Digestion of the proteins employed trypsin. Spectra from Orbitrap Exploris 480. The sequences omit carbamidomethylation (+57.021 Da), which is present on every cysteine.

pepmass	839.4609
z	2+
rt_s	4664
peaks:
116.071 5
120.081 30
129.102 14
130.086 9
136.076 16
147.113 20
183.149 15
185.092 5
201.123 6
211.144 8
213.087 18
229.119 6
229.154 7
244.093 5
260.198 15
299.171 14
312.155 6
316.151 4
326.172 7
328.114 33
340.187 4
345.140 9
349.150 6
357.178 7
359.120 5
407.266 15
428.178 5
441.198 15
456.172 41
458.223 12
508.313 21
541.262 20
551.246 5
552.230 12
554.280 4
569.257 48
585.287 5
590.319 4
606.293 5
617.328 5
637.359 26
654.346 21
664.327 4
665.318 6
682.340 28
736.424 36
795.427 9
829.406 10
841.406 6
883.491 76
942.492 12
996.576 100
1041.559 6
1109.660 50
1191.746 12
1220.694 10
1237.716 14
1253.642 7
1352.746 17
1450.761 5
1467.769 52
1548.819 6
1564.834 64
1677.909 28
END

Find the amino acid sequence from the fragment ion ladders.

At charge 2+, a precursor m/z of 839.4609 gives a neutral mass of 1676.907 Da.

Start at 19.018 (water plus a proton) and follow the y series from the C-terminus:
y1 147.113: +128.095 = K
y2 260.198: +113.085 = L/I
y3 407.266: +147.068 = F
y4 508.313: +101.047 = T
y5 637.359: +129.046 = E
y6 736.424: +99.065 = V
y7 883.491: +147.067 = F
y8 996.576: +113.085 = L/I
y9 1109.660: +113.084 = L/I
y10 1237.716: +128.056 = Q
y11 1352.746: +115.030 = D
y12 1467.769: +115.023 = D
y13 1564.834: +97.065 = P
Gap between the last y ion and the whole peptide (MH+): 113.08 = L/I

b ions read from the N-terminal end; the starting point is a proton (1.007):
b2 211.144: +210.137 = possibly L/I + P
b3 326.172: +115.028 = D
b4 441.198: +115.026 = D
b5 569.257: +128.059 = Q
b6 682.340: +113.083 = L/I
b7 795.427: +113.087 = L/I
b8 942.492: +147.065 = F
b9 1041.559: +99.067 = V

The sequence assigned to this spectrum is LPDDQLLFVETFLK, and its computed mass is 1676.903 Da. The ladders do not distinguish L from I.

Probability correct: 0.99
Peak identities: 120.08 [imm(F)], 129.10 [y1-H2O], 130.09 [y1-NH3], 147.11 [y1], 183.15 [a2], 185.09 [int. PD-CO], 201.12 [int. VE-CO], 211.14 [b2], 213.09 [int. PD], 229.12 [int. VE], 244.09 [int. DQ], 260.20 [y2], 326.17 [b3], 328.11 [int. PDD], 357.18 [int. DQL], 359.12 [int. DDQ], 407.27 [y3], 441.20 [b4], 456.17 [int. PDDQ], 508.31 [y4], 541.26 [a5], 551.25 [b5-H2O], 552.23 [b5-NH3], 569.26 [b5], 637.36 [y5], 654.35 [a6], 664.33 [b6-H2O], 665.32 [b6-NH3], 682.34 [b6], 736.42 [y6], 795.43 [b7], 883.49 [y7], 942.49 [b8], 996.58 [y8], 1041.56 [b9], 1109.66 [y9], 1220.69 [y10-NH3], 1237.72 [y10], 1253.64 [b11-H2O], 1352.75 [y11], 1467.77 [y12], 1564.83 [y13], 1677.91 [precursor]